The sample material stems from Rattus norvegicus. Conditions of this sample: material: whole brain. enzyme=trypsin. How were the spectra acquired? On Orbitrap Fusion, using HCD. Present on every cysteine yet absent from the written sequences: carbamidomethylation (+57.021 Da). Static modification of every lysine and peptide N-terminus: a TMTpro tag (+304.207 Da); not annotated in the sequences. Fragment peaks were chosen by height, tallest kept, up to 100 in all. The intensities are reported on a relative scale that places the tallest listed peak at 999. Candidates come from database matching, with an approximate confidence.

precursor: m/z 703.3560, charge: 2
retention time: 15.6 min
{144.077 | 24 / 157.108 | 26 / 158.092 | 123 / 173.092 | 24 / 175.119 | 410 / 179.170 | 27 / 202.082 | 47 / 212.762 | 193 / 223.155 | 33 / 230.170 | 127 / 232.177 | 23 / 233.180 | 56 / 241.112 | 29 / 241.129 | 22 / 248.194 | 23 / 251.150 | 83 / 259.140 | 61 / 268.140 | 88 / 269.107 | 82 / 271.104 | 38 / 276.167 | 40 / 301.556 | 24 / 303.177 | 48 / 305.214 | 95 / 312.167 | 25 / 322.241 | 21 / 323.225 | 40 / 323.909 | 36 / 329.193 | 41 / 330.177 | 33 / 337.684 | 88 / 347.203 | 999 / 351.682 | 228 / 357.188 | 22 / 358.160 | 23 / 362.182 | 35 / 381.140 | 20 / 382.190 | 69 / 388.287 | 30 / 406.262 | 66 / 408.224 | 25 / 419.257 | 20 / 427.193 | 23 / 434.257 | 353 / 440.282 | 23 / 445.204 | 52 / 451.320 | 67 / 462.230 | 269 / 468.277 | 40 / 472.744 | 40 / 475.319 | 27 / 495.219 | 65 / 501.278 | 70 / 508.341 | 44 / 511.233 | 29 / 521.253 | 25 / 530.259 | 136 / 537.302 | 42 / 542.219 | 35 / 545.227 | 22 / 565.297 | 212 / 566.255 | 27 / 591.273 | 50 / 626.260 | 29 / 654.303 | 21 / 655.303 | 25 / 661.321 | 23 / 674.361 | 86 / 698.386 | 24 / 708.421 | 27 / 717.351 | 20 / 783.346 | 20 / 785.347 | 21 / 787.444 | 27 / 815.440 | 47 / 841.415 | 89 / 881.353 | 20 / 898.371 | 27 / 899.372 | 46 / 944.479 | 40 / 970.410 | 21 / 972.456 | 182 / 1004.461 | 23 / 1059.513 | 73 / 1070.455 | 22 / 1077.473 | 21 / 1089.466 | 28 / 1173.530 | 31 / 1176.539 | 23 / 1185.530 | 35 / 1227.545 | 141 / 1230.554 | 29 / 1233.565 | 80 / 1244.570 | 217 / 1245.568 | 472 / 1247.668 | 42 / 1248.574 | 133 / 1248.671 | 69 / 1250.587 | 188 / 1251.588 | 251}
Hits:
1. EMHLEDATR: 99%
Monoisotopic mass: 1404.6992 Da | Error: -1.2 ppm | Bond coverage: 7 of 8 | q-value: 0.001 | Neutral mass: 1404.697 Da
Fragment matches:
* 157.11 = y1-H2O
* 158.09 = y1-NH3
* 173.09 = int AT
* 175.12 = y1
* 223.16 = int HL-CO
* 241.11 = int MH-CO
* 251.15 = int HL
* 259.14 = y2-NH3
* 269.11 = int MH
* 276.17 = y2
* 305.21 = whole tag
* 329.19 = y3-H2O
* 330.18 = y3-NH3
* 347.20 = y3
* 358.16 = int LED
* 382.19 = int MHL
* 406.26 = a1
* 408.22 = b4^2
* 434.26 = b1
* 445.20 = y4-NH3
* 462.23 = y4
* 472.74 = b5^2
* 495.22 = int HLED
* 511.23 = int MHLE
* 521.25 = b6-H2O^2
* 530.26 = b6^2
* 537.30 = a2
* 565.30 = b2
* 591.27 = y5
* 674.36 = a3
* 787.44 = a4
* 815.44 = b4
* 841.42 = y7
* 944.48 = b5
* 972.46 = y8
* 1059.51 = b6